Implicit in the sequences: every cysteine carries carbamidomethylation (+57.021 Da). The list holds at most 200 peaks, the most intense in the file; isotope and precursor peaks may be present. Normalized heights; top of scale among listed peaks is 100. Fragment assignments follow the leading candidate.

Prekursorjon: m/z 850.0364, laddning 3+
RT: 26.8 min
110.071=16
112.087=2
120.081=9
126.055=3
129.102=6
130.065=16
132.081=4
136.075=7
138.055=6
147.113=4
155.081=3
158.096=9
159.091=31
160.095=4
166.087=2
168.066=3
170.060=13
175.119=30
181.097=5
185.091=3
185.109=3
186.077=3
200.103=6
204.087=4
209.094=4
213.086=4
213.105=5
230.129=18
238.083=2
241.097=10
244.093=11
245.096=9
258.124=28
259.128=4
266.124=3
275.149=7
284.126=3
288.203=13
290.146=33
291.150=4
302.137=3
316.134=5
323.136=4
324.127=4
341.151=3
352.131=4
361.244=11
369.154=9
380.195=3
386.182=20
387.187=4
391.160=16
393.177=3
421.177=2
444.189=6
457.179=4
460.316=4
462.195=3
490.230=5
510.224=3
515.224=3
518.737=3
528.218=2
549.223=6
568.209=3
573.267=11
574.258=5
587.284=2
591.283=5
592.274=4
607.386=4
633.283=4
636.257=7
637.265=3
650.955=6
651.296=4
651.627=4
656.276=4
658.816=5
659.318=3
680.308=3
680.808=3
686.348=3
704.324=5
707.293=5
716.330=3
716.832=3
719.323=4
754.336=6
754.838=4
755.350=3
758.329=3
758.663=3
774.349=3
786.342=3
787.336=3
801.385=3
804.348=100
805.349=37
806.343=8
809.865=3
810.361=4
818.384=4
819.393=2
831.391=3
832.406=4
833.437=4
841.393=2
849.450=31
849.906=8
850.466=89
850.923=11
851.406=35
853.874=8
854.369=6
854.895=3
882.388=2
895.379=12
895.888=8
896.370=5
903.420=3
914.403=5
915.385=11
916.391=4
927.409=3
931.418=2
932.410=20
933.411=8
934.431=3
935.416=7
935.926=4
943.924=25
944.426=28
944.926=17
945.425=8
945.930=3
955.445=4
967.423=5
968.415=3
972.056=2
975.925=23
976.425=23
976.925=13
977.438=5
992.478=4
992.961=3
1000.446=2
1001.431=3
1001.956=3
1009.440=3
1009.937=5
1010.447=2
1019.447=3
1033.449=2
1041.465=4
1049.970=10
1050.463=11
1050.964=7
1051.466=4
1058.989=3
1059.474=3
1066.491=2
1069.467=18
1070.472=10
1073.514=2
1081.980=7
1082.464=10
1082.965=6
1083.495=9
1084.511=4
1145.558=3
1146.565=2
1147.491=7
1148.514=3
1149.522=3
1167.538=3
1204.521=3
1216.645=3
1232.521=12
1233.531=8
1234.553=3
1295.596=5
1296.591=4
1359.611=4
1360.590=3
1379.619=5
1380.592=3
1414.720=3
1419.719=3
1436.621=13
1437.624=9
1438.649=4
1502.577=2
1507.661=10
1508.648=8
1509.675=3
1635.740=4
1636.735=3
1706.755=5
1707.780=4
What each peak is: [(175.119, "y1 +R"), (290.146, "y2 +D"), (462.195, "y4 +GD"), (549.223, "y5 +S"), (636.257, "y6 +S"), (707.293, "y7 +A"), (804.348, "y8 +P"), (932.410, "y9 +Q"), (1069.467, "y10 +H"), (1232.521, "y11 +Y"), (1379.619, "y12 +F"), (1436.621, "y13 +G"), (1507.661, "y14 +A"), (754.336, "y14^2"), (1635.740, "y15 +Q"), (1706.755, "y16 +A"), (853.874, "y16^2"), (927.409, "y17^2 +M(+15.99)"), (975.925, "y18^2 +P"), (1033.449, "y19^2 +D"), (1081.980, "y20^2 +P"), (258.124, "b2 +WA"), (386.182, "b3 +Q"), (1000.446, "b18^2"), (444.189, "y4-H2O"), (786.342, "y8-H2O"), (787.336, "y8-NH3"), (914.403, "y9-H2O"), (915.385, "y9-NH3"), (943.924, "y18-CH4SO^2"), (967.423, "y18-NH3^2"), (1049.970, "y20-CH4SO^2"), (369.154, "b3-NH3"), (895.379, "b8-H2O"), (896.370, "b8-NH3"), (230.129, "a2"), (185.091, "int(PD-CO)"), (200.103, "int(AQ)"), (213.086, "int(PD)"), (245.096, "int(PM(+15.99))"), (266.124, "int(HQ)"), (316.134, "int(PM(+15.99)A)"), (457.179, "int(PDPM(+15.99))"), (656.276, "int(PDPM(+15.99)AQ)"), (110.071, "imm H"), (112.087, "imm R-NH3"), (120.081, "imm F"), (136.075, "imm Y"), (159.091, "imm W"), (160.095, "imm W M+1"), (259.128, "b2 M+1"), (291.150, "y2 M+1"), (387.187, "b3 M+1"), (637.265, "y6 M+1"), (754.838, "y14^2 M+1"), (805.349, "y8 M+1"), (854.369, "y16^2 M+1"), (916.391, "y9-NH3 M+1"), (933.411, "y9 M+1"), (944.426, "y18-CH4SO^2 M+1"), (944.926, "y18-CH4SO^2 M+2"), (945.425, "y18-CH4SO^2 M+3"), (976.425, "y18^2 M+1"), (976.925, "y18^2 M+2"), (1050.463, "y20-CH4SO^2 M+1"), (1050.964, "y20-CH4SO^2 M+2"), (1051.466, "y20-CH4SO^2 M+3"), (1070.472, "y10 M+1"), (1233.531, "y11 M+1"), (1437.624, "y13 M+1"), (1636.735, "y15 M+1")]
Putative IDs:
1) WAQPDPM(+15.99)AQAGFYHQPASSGDDR, probability 99%
Mods: oxidation on M7; Calculated mass: 2547.0873 Da; Precursor mass error: +0.0 ppm; Bond coverage: 20 of 22; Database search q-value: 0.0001; Precursor neutral mass: 2547.087 Da

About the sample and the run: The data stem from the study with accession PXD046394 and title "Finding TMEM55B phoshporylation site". organism=Homo sapiens. Experimental condition: strain: U2OS; material: cells; genotype: TMEM55B wild type-GFP expression (adenovirus); extract: GFP pull-down, gel band, chymotrypsin digest. Note that the data were acquired on Orbitrap Fusion Lumos with HCD fragmentation.